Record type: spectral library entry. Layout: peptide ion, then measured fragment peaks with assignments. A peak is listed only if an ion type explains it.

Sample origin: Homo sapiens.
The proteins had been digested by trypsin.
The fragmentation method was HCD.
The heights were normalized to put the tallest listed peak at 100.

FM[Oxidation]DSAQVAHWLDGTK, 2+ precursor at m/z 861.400
110.071 4 imm. H
120.080 34 imm. F
129.102 9 y1-H2O
130.086 7 y1-NH3
147.112 13 y1
231.112 11 b2-CH4SO
263.070 9 int. M[Oxidation]D
295.109 28 b2
305.181 61 y3
410.137 35 b3
420.204 35 y4
533.290 32 y5
656.827 11 y12++
714.347 32 y13++
719.377 49 y6
787.865 14 y14++
829.399 100 p-CH4SO++
856.430 47 y7
927.470 81 y8
1026.525 47 y9
1154.577 16 y10
1225.625 16 y11
1312.654 12 y12
1417.616 12 b12
1427.689 41 y13
Certainty: 0.99

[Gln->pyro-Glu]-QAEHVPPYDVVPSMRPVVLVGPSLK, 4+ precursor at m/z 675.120
314.171 3 int. DVV
341.183 3 int. VGPS
371.679 2 b7++
376.152 6 int. PYD
444.285 4 y4
449.180 9 b4
473.204 16 int. PPYD
493.964 7 y14+++
501.305 11 y5
510.727 4 b9++
520.252 5 a5
548.248 21 b5
572.273 9 int. PPYDV
600.374 5 y6
645.301 12 b6
671.341 4 int. PPYDVV
691.914 6 y13++
713.453 3 y7
731.434 3 y14-H2O++
731.940 3 y14-H2O++ iso1
740.442 100 y14++
789.975 7 y15++
839.502 3 y16++
897.019 3 y17++
1008.648 3 y10
1020.445 35 b9
1119.515 16 b10
Certainty: 0.99

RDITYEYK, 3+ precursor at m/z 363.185
102.055 13 imm. E
129.102 39 y1-H2O
130.086 19 y1-NH3
136.076 100 imm. Y
147.113 37 y1
243.638 9 b4++
272.135 70 b2
310.175 37 y2
385.219 59 b3
421.207 23 y3-H2O
439.220 18 y3
462.216 7 b7-H2O++
468.255 9 b4-H2O
486.266 7 b4
602.280 24 y4
703.328 9 y5
Certainty: 0.99

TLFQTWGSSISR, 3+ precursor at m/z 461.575
120.081 32 imm. F
158.092 3 y1-NH3
159.092 59 imm. W
173.129 6 int. SI-CO
175.071 2 int. SS
175.119 12 y1
187.144 89 a2
201.123 2 int. SI
212.103 4 int. QT-H2O
215.139 26 b2
222.632 7 y4-H2O++
230.113 5 int. QT
245.125 9 y2-NH3
260.138 4 int. TW-CO
262.151 18 y2
276.135 26 int. FQ
288.132 5 int. TW
294.659 3 y6-H2O++
359.172 8 int. FQT-H2O
362.209 4 b3
375.235 14 y3
377.182 10 int. FQT
388.192 4 y7-NH3++
444.256 3 y4-H2O
490.266 4 b4
531.290 3 y5-H2O
549.300 27 y5
573.308 4 b5-H2O
588.310 18 y6-H2O
591.313 5 b5
606.321 100 y6
774.389 7 y7-H2O
792.401 14 y7
875.439 10 y8-H2O
893.450 15 y8
1004.479 2 y9-NH3
Certainty: 0.99